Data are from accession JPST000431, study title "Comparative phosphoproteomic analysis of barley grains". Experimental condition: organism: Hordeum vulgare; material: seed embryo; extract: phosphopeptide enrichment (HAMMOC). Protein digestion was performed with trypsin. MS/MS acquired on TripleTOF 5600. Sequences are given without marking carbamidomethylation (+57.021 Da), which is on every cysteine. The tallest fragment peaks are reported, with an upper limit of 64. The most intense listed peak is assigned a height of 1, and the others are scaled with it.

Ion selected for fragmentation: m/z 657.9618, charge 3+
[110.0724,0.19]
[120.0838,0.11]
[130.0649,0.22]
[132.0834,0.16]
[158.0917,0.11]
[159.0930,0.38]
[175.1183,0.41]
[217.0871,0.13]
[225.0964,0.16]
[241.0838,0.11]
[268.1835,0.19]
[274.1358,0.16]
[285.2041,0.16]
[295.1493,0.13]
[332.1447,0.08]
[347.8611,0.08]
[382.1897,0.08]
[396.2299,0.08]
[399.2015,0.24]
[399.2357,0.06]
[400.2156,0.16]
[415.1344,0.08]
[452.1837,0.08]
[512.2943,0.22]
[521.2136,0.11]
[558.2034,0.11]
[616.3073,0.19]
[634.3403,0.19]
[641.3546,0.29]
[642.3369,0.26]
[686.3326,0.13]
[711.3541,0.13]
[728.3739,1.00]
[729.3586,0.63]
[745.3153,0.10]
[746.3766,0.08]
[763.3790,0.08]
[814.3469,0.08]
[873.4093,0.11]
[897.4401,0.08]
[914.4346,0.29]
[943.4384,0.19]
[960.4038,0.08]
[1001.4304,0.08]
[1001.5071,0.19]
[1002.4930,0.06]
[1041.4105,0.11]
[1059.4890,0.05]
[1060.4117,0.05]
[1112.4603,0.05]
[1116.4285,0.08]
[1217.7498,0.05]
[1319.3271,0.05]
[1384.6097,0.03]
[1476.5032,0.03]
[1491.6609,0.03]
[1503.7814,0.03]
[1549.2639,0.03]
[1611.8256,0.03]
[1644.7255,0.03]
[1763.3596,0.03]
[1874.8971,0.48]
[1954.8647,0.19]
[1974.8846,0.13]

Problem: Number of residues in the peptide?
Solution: The peptide is 15 residues long.

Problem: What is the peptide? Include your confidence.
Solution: KRSFDEQS(+79.97)WSELSHR - 0.99

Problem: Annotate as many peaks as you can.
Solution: 175.1183 y1 | 512.2943 y4 | 728.3739 y6 | 914.4346 y7 | 285.2041 b2 | 634.3403 b5 | 763.3790 b6 | 382.1897 b6++ | 158.0917 y1-NH3 | 295.1493 y2-NH3 | 711.3541 y6-NH3 | 873.4093 b7-H2O | 1041.4105 b8-NH3 | 521.2136 b8-NH3++ | 110.0724 imm. H | 159.0930 imm. W

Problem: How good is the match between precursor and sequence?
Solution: The calculated m/z comes out at 657.9618, for an error of 0.0 ppm.

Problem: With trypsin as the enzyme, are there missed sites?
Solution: Number missed: 2, directly after K1 and R2.

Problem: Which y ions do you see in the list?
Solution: y1, y4, y6 and y7.

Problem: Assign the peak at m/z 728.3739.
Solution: The ion observed at m/z 728.3739 is y6. It represents the last 6 residues (SELSHR), charge 1+.